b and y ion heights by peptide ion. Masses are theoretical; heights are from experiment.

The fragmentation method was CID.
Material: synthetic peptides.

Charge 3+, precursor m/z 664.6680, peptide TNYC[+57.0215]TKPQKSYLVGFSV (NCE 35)
    x=205.1183 | y=7.74 | id=y2
    x=216.0979 | y=4.50 | id=b2
    x=352.1867 | y=1.47 | id=y3
    x=379.1612 | y=4.57 | id=b3
    x=409.2082 | y=2.79 | id=y4
    x=433.1973 | y=1.25 | id=b7++
    x=497.2266 | y=1.64 | id=b8++
    x=500.2791 | y=1.45 | id=y9++
    x=508.2766 | y=3.44 | id=y5
    x=539.1918 | y=2.10 | id=b4
    x=561.2740 | y=3.45 | id=b9++
    x=564.3084 | y=4.01 | id=y10++
    x=604.7900 | y=4.57 | id=b10++
    x=621.3607 | y=6.36 | id=y6
    x=676.8823 | y=0.85 | id=y12++
    x=686.3217 | y=1.86 | id=b11++
    x=727.4061 | y=5.50 | id=y13++
    x=742.8638 | y=10.13 | id=b12++
    x=768.3345 | y=4.67 | id=b6
    x=784.4240 | y=3.28 | id=y7
    x=792.3979 | y=31.91 | id=b13++
    x=807.4214 | y=18.32 | id=y14++
    x=820.9087 | y=14.04 | id=b14++
    x=865.3873 | y=4.20 | id=b7
    x=871.4560 | y=1.91 | id=y8
    x=888.9531 | y=69.29 | id=y15++
    x=894.4429 | y=100.00 | id=b15++
    x=937.9589 | y=55.96 | id=b16++
    x=945.9745 | y=0.77 | id=y16++
    x=993.4459 | y=1.63 | id=b8
    x=999.5510 | y=0.92 | id=y9
    x=1121.5408 | y=0.09 | id=b9
    x=1127.6095 | y=0.70 | id=y10
    x=1224.6624 | y=0.14 | id=y11
    x=1371.6361 | y=0.16 | id=b11

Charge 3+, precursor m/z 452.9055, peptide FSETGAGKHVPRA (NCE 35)
    x=172.1080 | y=5.87 | id=y3++
    x=235.1077 | y=13.00 | id=b2
    x=246.1561 | y=0.38 | id=y2
    x=290.1717 | y=10.27 | id=y5++
    x=343.2088 | y=17.32 | id=y3
    x=354.2192 | y=2.53 | id=y6++
    x=364.1503 | y=3.52 | id=b3
    x=382.7299 | y=3.98 | id=y7++
    x=389.6901 | y=3.22 | id=b8++
    x=418.2485 | y=6.32 | id=y8++
    x=442.2773 | y=32.64 | id=y4
    x=446.7592 | y=14.23 | id=y9++
    x=458.2196 | y=2.29 | id=b9++
    x=465.1980 | y=1.67 | id=b4
    x=497.2831 | y=29.08 | id=y10++
    x=507.7538 | y=10.06 | id=b10++
    x=522.2195 | y=2.00 | id=b5
    x=556.2802 | y=1.81 | id=b11++
    x=561.8044 | y=100.00 | id=y11++
    x=579.3362 | y=13.55 | id=y5
    x=593.2566 | y=2.11 | id=b6
    x=605.3204 | y=89.21 | id=y12++
    x=634.3307 | y=25.29 | id=b12++
    x=650.2780 | y=0.85 | id=b7
    x=707.4311 | y=0.86 | id=y6
    x=764.4526 | y=0.51 | id=y7
    x=778.3730 | y=1.46 | id=b8
    x=835.4897 | y=0.12 | id=y8
    x=892.5112 | y=0.15 | id=y9
    x=915.4319 | y=0.33 | id=b9
    x=1014.5003 | y=0.04 | id=b10

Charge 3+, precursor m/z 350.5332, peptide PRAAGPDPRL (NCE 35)
    x=132.1019 | y=1.18 | id=y1
    x=163.1028 | y=0.16 | id=b3++
    x=193.1315 | y=3.67 | id=y3++
    x=198.6213 | y=0.92 | id=b4++
    x=227.1321 | y=2.19 | id=b5++
    x=254.1611 | y=3.26 | id=b2
    x=275.6584 | y=8.32 | id=b6++
    x=288.2030 | y=0.75 | id=y2
    x=299.1714 | y=28.42 | id=y5++
    x=325.1983 | y=1.17 | id=b3
    x=327.6821 | y=6.65 | id=y6++
    x=333.1719 | y=100.00 | id=b7++
    x=363.2007 | y=0.11 | id=y7++
    x=385.2558 | y=65.72 | id=y3
    x=396.2354 | y=7.73 | id=b4
    x=398.7192 | y=0.34 | id=y8++
    x=453.2568 | y=24.98 | id=b5
    x=459.7488 | y=3.33 | id=b9++
    x=476.7698 | y=0.70 | id=y9++
    x=500.2827 | y=4.61 | id=y4
    x=550.3096 | y=0.10 | id=b6
    x=597.3355 | y=1.15 | id=y5
    x=654.3569 | y=0.55 | id=y6
    x=665.3365 | y=1.28 | id=b7
    x=725.3940 | y=0.01 | id=y7
    x=796.4312 | y=0.01 | id=y8